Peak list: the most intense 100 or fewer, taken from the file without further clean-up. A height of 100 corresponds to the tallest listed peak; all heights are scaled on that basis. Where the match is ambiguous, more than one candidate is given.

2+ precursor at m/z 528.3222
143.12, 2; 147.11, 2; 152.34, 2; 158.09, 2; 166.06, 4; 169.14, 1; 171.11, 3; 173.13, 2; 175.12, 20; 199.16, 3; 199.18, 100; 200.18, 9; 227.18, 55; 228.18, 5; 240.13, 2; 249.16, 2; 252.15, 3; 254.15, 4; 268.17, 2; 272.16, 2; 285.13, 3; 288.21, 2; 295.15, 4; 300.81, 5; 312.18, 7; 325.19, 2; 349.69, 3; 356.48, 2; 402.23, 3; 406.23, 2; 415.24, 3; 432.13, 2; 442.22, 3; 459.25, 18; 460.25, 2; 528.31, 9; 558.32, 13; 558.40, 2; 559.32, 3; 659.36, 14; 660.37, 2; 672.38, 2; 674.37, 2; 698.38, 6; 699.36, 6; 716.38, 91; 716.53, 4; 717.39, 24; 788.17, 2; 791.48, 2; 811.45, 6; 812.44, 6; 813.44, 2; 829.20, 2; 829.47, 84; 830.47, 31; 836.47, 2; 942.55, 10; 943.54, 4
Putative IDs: {"LLIGTVFHR": "confident, 99%"}
PTMs: none; Monoisotopic mass: 1054.6287 Da; Precursor mass error: +1.0 ppm; Explained intensity: 89%; Cleavages seen: 8 of 8; Organism: Rattus norvegicus; Precursor neutral mass: 1054.630 Da; Order not shown by the fragments: none
Explained peaks:
199.18,a2
716.38,y6
829.47,y7
227.18,b2
830.47,y7 isotope
717.39,y6 isotope
175.12,y1
459.25,y3
659.36,y5
558.32,y4
942.55,y8
200.18,a2 isotope
312.18,y2
698.38,y6-H2O
811.45,y7-H2O
812.44,y7-NH3
699.36,y6-NH3
228.18,b2 isotope
943.54,y8 isotope
295.15,y2-NH3
254.15,internal IGT-H2O
415.24,y7 2+
285.13,internal FH
171.11,internal IG
559.32,y4 isotope
442.22,y3-NH3
349.69,y6-H2O 2+
660.37,y5 isotope
272.16,internal IGT
158.09,y1-NH3
460.25,y3 isotope
406.23,y7-H2O 2+
143.12,internal IG-CO

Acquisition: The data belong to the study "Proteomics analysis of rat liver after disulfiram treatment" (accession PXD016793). Sample organism: Rattus norvegicus. Experimental condition: strain: Sprague-Dawley; material: liver; treatment: disulfiram; dose: 100 mg/kg body weight; medium: standard diet; time: 12 weeks. Proteolytic enzyme: trypsin. Fragmentation was carried out by HCD, with Q Exactive as the instrument.